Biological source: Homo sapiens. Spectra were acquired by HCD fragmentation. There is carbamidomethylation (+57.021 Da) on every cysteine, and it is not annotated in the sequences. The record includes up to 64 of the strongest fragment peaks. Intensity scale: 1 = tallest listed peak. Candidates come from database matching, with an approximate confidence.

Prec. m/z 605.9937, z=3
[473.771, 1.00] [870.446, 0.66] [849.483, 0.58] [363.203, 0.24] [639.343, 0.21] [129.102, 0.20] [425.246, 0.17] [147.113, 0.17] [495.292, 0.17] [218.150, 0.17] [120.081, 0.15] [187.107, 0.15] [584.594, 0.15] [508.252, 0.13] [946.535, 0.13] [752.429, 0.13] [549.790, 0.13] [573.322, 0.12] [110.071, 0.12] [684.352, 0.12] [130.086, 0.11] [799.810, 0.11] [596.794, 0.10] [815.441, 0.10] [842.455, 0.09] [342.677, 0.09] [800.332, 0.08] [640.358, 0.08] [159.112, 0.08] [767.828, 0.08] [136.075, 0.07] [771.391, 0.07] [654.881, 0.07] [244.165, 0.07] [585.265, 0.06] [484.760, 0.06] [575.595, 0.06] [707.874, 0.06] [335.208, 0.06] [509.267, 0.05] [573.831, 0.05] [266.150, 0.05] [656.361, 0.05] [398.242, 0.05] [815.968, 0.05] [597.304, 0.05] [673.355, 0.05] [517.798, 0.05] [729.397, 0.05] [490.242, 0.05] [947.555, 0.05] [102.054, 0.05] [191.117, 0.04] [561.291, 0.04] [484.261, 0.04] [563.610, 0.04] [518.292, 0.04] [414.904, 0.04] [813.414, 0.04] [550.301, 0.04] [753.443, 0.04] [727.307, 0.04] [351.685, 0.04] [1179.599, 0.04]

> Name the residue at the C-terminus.
Lysine, K.

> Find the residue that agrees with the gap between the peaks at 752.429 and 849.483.
Peak-to-peak difference 97.054; matches proline (P), residue mass 97.053.

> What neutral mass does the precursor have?
M = (m/z − 1.00728) × 3 = 1814.959 Da.

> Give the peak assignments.
110.071 [imm. H], 129.102 [y1-H2O], 130.086 [y1-NH3], 147.113 [y1], 159.112 [a2], 187.107 [b2], 244.165 [y2], 266.150 [b3-H2O], 342.677 [b7-H2O 2+], 351.685 [b7 2+], 363.203 [int PPPA], 398.242 [y4], 425.246 [y9 2+], 473.771 [y10 2+], 490.242 [b5-H2O], 495.292 [y5], 508.252 [b5], 639.343 [y7], 684.352 [b7-H2O], 752.429 [y8], 815.441 [y17 2+], 842.455 [a9], 849.483 [y9], 870.446 [b9], 946.535 [y10]

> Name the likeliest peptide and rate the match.
VSPSHPPPAPPLGSPPGPK (99%)

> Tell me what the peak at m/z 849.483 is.
m/z 849.483 is identified as y9, representing the last 9 residues (PLGSPPGPK), charge 1+.